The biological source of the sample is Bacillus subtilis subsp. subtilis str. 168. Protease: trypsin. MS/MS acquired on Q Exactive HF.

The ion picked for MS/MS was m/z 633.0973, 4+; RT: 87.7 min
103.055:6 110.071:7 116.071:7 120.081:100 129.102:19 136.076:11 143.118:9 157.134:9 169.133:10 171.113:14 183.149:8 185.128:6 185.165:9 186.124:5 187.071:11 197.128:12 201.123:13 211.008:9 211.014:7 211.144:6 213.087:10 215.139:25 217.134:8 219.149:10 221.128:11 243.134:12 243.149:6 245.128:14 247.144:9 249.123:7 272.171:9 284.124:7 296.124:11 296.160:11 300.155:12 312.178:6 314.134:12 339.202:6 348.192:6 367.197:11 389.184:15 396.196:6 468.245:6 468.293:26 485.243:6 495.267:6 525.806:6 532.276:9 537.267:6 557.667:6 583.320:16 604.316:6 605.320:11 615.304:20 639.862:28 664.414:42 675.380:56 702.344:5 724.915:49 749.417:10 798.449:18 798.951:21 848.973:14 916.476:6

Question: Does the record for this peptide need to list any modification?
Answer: No modifications to list.

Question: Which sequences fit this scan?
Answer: ELAATSFLTFVALDSNGKPVPVPR [0.99]

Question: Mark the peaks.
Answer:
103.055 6 ?
110.071 7 ?
116.071 7 ?
120.081 100 Imm-F
129.102 19 ?
136.076 11 ?
143.118 9 internal-VA-CO
157.134 9 internal-LA-CO
169.133 10 internal-PV-CO
171.113 14 internal-VA
183.149 8 ?
185.128 6 internal-LA
185.165 9 ?
186.124 5 y(3) 2+
187.071 11 ?
197.128 12 internal-PV
201.123 13 ?
211.008 9 ?
211.014 7 ?
211.144 6 ?
213.087 10 ?
215.139 25 a(2)
217.134 8 ?
219.149 10 internal-FV-CO
221.128 11 internal-TF-CO
243.134 12 b(2)
243.149 6 ?
245.128 14 ?
247.144 9 internal-FV
249.123 7 internal-TF
272.171 9 y(2)
284.124 7 ?
296.124 11 ?
296.160 11 b(3)-H2O
300.155 12 internal-ALD
312.178 6 ?
314.134 12 ?
339.202 6 ?
348.192 6 internal-SFL
367.197 11 b(4)-H2O
389.184 15 ?
396.196 6 ?
468.245 6 b(5)-H2O
468.293 26 y(4)
485.243 6 ?
495.267 6 ?
525.806 6 y(10) 2+
532.276 9 ?
537.267 6 ?
557.667 6 ?
583.320 16 y(11) 2+
604.316 6 ?
605.320 11 ?
615.304 20 ?
639.862 28 y(12) 2+
664.414 42 y(6)
675.380 56 y(13) 2+
702.344 5 b(7)-H2O
724.915 49 y(14) 2+
749.417 10 ?
798.449 18 y(15) 2+
798.951 21 y(15) 2+ M+1
848.973 14 y(16) 2+
916.476 6 b(9)-H2O

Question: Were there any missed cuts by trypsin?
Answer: None.

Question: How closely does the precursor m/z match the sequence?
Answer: Calculated m/z: 633.0982; error: -1.5 ppm.

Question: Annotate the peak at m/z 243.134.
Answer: m/z 243.134 is identified as b(2), representing the first 2 residues (EL), charge 1+.